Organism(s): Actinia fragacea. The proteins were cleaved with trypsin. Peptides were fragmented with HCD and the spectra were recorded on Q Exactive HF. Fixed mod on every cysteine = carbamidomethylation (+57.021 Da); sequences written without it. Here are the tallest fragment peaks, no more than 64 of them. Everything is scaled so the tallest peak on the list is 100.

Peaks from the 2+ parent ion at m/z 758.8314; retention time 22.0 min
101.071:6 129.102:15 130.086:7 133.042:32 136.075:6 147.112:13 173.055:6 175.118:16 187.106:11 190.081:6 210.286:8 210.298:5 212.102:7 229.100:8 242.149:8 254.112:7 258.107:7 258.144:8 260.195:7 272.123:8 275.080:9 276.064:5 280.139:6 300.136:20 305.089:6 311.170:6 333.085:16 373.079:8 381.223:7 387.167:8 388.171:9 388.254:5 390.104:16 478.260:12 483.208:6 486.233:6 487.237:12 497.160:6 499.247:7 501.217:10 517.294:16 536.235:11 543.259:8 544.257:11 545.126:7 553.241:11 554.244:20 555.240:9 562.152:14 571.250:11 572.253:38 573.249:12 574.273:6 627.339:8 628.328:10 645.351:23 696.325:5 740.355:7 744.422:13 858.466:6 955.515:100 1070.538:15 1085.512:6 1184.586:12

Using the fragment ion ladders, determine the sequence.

Precursor record: m/z 758.8314 | charge 2+ | neutral mass 1515.648 Da.

Stepping through the y ions from the C-terminus, beginning from water plus a proton (19.018):
y1 147.112: +128.094 = K
y2 260.195: +113.083 = L/I
y3 388.254: +128.059 = Q
y4 517.294: +129.040 = E
y5 645.351: +128.057 = Q
y6 744.422: +99.071 = V
y7 858.466: +114.044 = N
y8 955.515: +97.049 = P
y9 1070.538: +115.023 = D
y10 1184.586: +114.048 = N
What remains between the final y ion and the whole peptide (MH+)? 332.07 = an unresolved gap

b ions, from the N-terminus, starting at a proton (1.007):
b2 173.055: +172.048 = possibly D + G (order not shown)
b3 333.085: +160.030 = C(+57.02)
b5 562.152: +229.067 = possibly D + N (order not shown)

These singly charged ions give only part of the sequence: <172.048>CNDPNVQEQLK. Mass does not tell L from I, so L stands for either.

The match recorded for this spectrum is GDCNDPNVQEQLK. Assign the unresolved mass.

172.048 Da is GD, whose residues add up to 172.048.
The peptide's calculated mass is 1515.662 Da.

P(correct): 90%
Ions assigned:
101.07 → immonium Q
129.10 → y(1)-H2O
130.09 → y(1)-NH3
133.04 → immonium C(cam)
147.11 → y(1)
173.06 → b(2)
260.20 → y(2)
305.09 → a(3)
311.17 → internal PNV
333.09 → b(3)
388.25 → y(3)
390.10 → internal DCN
478.26 → y(8)^2
499.25 → internal QEQL
517.29 → y(4)
545.13 → b(5)-NH3
562.15 → b(5)
627.34 → y(5)-H2O
628.33 → y(5)-NH3
645.35 → y(5)
696.33 → internal PNVQEQ
744.42 → y(6)
858.47 → y(7)
955.52 → y(8)
1070.54 → y(9)
1184.59 → y(10)